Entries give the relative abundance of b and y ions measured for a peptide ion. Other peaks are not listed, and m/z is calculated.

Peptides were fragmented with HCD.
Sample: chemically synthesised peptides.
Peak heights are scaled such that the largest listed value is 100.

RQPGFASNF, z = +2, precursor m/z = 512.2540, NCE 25
657.347   100.00 = b6+
744.379   83.01 = b7+
858.422   83.01 = b8+
285.167   73.00 = b2+
586.310   71.00 = b5+
166.086   52.00 = y1+
280.129   37.99 = y2+
739.341   37.99 = y7+
329.177   34.01 = b6++
372.693   16.00 = b7++
439.241   12.00 = b4+
367.161   11.00 = y3+
429.714   9.00 = b8++
293.658   8.00 = b5++
438.198   6.00 = y4+
220.124   2.00 = b4++

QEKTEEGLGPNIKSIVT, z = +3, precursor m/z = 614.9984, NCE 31
120.066   100.00 = y1+
219.134   36.01 = y2+
436.266   29.00 = y8++
756.389   27.00 = b14++
812.931   21.00 = b15++
871.525   12.00 = y8+
802.358   11.00 = b7+
915.442   11.00 = b8+
547.345   10.00 = y5+
972.463   10.00 = b9+
258.108   9.00 = b2+
648.825   9.00 = b12++
928.546   9.00 = y9+
729.396   8.00 = y14++
862.465   8.00 = b16++
745.336   5.00 = b6+
774.472   5.00 = y7+
458.225   4.00 = b8++
464.777   4.00 = y9++
487.251   4.00 = b4+
592.283   4.00 = b11++
660.429   4.00 = y6+
793.443   4.00 = y15++
1296.643   4.00 = b12+
401.682   3.00 = b7++
486.735   3.00 = b9++
535.262   2.00 = b10++
614.351   2.00 = y12++
712.873   2.00 = b13++

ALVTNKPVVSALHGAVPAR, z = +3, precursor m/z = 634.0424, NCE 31
570.336   100.00 = y6+
637.372   92.14 = y13++
354.201   70.61 = y7++
185.128   68.60 = b2+
707.395   52.93 = y7+
808.965   33.33 = y16++
701.420   23.54 = y14++
1273.738   23.54 = y13+
343.209   21.57 = y3+
978.548   21.57 = y10+
284.197   19.60 = b3+
175.119   17.65 = y1+
513.314   15.69 = y5+
858.499   15.69 = y17++
820.479   13.72 = y8+
1077.616   11.77 = y11+
1193.725   11.77 = b12+
442.277   9.80 = y4+
758.441   9.80 = y15++
385.245   7.84 = b4+
489.778   7.84 = y10++
539.312   7.84 = y11++
891.516   7.84 = y9+
1080.641   7.84 = b11+
1176.685   7.84 = y12+
410.743   5.88 = y8++
412.255   5.88 = b8++
665.896   5.88 = b13++
779.459   5.88 = b16++
1009.604   5.88 = b10+
499.287   3.92 = b5+
588.846   3.92 = y12++
694.406   3.92 = b14++
729.925   3.92 = b15++
505.306   1.96 = b10++
627.382   1.96 = b6+
823.504   1.96 = b8+

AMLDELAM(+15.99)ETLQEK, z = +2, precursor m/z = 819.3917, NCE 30
965.461   100.00 = y8+
203.085   77.98 = b2+
894.424   52.98 = y7+
1078.545   43.99 = y9+
1322.614   43.99 = y11+
747.388   32.01 = y6+
1207.588   27.00 = y10+
618.346   26.00 = y5+
517.298   25.00 = y4+
404.214   24.00 = y3+
276.155   23.00 = y2+
147.113   20.00 = y1+
560.238   18.99 = b5+
1435.698   18.99 = y12+
431.196   14.00 = b4+
316.169   13.00 = b3+
673.323   9.00 = b6+
539.776   4.00 = y9++
744.360   4.00 = b7+
1020.438   2.00 = b9+

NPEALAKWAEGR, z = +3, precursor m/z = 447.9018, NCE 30
432.220   100.00 = y4+
618.299   91.02 = y5+
361.183   37.99 = y3+
232.140   31.01 = y2+
501.280   7.00 = y9++
724.399   7.00 = b7+
175.119   6.00 = y1+
565.801   6.00 = y10++
614.328   6.00 = y11++
362.703   4.00 = b7++
309.653   3.00 = y5++
455.743   3.00 = b8++
373.701   2.00 = y6++
465.761   2.00 = y8++
491.261   2.00 = b9++
746.394   2.00 = y6+
817.432   2.00 = y7+
409.219   1.00 = y7++

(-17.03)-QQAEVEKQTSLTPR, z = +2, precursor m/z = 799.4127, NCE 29
440.178   100.00 = b4+
802.442   91.02 = y7+
1059.579   77.98 = y9+
930.537   66.02 = y8+
311.135   64.99 = b3+
674.383   58.01 = y6+
272.172   45.00 = y2+
373.219   35.01 = y3+
539.246   34.01 = b5+
579.828   33.01 = y10++
1158.648   30.00 = y10+
573.336   29.00 = y5+
240.098   25.00 = b2+
679.867   23.00 = y12++
644.349   17.00 = y11++
924.442   15.00 = b8+
465.772   14.00 = y8++
530.293   11.00 = y9++
486.303   9.00 = y4+
668.289   9.00 = b6+
175.119   6.00 = y1+
1025.490   6.00 = b9+
1287.690   5.00 = y11+
1326.654   4.00 = b12+
1225.606   2.00 = b11+
1358.727   2.00 = y12+
663.830   1.00 = b12++

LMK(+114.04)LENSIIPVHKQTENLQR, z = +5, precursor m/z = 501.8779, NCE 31
675.368   100.00 = y11++
731.910   34.01 = y12++
577.307   31.01 = y9++
450.581   23.00 = y11+++
888.453   10.00 = y7+
488.276   9.00 = y12+++
487.270   8.00 = b3+
530.305   7.00 = y4+
626.841   7.00 = y10++
627.350   7.00 = b10++
760.395   7.00 = y6+
1016.548   7.00 = y8+
303.178   6.00 = y2+
788.452   6.00 = y13++
416.262   5.00 = y3+
508.778   5.00 = y8++
175.119   4.00 = y1+
245.132   4.00 = b2+
600.354   3.00 = b4+
659.347   3.00 = y5+
729.396   3.00 = b5+
831.968   3.00 = y14++
244.138   2.00 = b3++
930.471   2.00 = b7+
1153.607   2.00 = y9+
385.207   1.00 = y9+++
554.981   1.00 = y14+++
754.417   1.00 = y18+++

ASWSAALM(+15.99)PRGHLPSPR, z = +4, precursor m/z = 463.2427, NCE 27
674.369   100.00 = y12++
456.257   95.02 = y4+
502.605   91.99 = y14+++
753.404   66.02 = y14++
508.791   56.98 = y9++
473.594   50.98 = y13+++
638.851   50.98 = y11++
709.888   50.00 = y13++
159.076   41.99 = b2+
582.309   40.99 = y10++
449.915   38.99 = y12+++
559.284   36.01 = b16+++
228.632   30.00 = y4++
426.236   18.01 = y11+++
564.631   11.00 = y15+++
285.174   7.00 = y5++
569.341   6.00 = y5+
359.204   5.00 = y3+
572.782   5.00 = b11++
175.119   4.00 = y1+
345.156   4.00 = b3+
272.172   3.00 = y2+
432.188   3.00 = b4+
641.311   3.00 = b12++
388.542   2.00 = y10+++
255.145   1.00 = y7+++
763.421   1.00 = y7+

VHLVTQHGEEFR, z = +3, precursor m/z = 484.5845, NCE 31
637.294   100.00 = y5+
237.135   92.24 = b2+
608.309   62.24 = y10++
774.353   53.34 = y6+
387.680   46.66 = y6++
502.233   42.21 = y8++
551.767   41.13 = y9++
322.187   37.79 = y2+
350.219   31.12 = b3+
1003.459   27.78 = y8+
175.119   12.22 = y1+
902.411   12.22 = y7+
451.230   10.00 = y3+
676.839   7.78 = y11++
449.287   6.67 = b4+
1102.528   4.45 = y9+
678.393   3.33 = b6+
408.230   2.22 = b7++
550.335   2.22 = b5+
436.741   1.11 = b8++
501.262   1.11 = b9++
565.783   1.11 = b10++

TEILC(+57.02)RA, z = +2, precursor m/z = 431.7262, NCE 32
632.355   100.00 = y5+
519.271   72.02 = y4+
231.098   52.00 = b2+
406.187   35.01 = y3+
246.156   18.01 = y2+
761.397   13.00 = y6+
344.182   3.00 = b3+
387.202   3.00 = b6++
260.139   2.00 = y4++

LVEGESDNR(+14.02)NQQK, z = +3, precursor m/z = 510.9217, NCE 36
659.803   100.00 = y11++
595.281   60.99 = y10++
213.160   41.99 = b2+
401.220   31.01 = y6++
502.249   28.00 = y8++
709.337   25.00 = y12++
801.433   23.00 = y6+
1003.492   23.00 = y8+
147.113   20.00 = y1+
566.771   10.00 = y9++
1189.556   10.00 = y10+
275.171   8.00 = y2+
458.733   6.00 = y7++
517.273   6.00 = y4+
687.390   5.00 = y5+
1132.534   3.00 = y9+
403.230   1.00 = y3+
528.266   1.00 = b5+
730.325   1.00 = b7+
1318.598   1.00 = y11+

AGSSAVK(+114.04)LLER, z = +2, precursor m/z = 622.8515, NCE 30
772.468   100.00 = y5+
871.536   68.99 = y6+
530.330   58.01 = y4+
942.573   45.00 = y7+
304.162   30.00 = y2+
417.246   28.00 = y3+
175.119   23.00 = y1+
1029.605   21.00 = y8+
515.306   18.01 = y8++
374.167   17.00 = b5+
436.272   15.00 = y6++
558.822   15.00 = y9++
471.790   13.00 = y7++
473.235   13.00 = b6+
587.333   13.00 = y10++
216.098   10.00 = b3+
129.066   9.00 = b2+
715.373   8.00 = b7+
303.130   7.00 = b4+
1116.637   6.00 = y9+
386.737   5.00 = y5++
941.541   5.00 = b9+
828.457   4.00 = b8+
1070.584   2.00 = b10+
1173.659   2.00 = y10+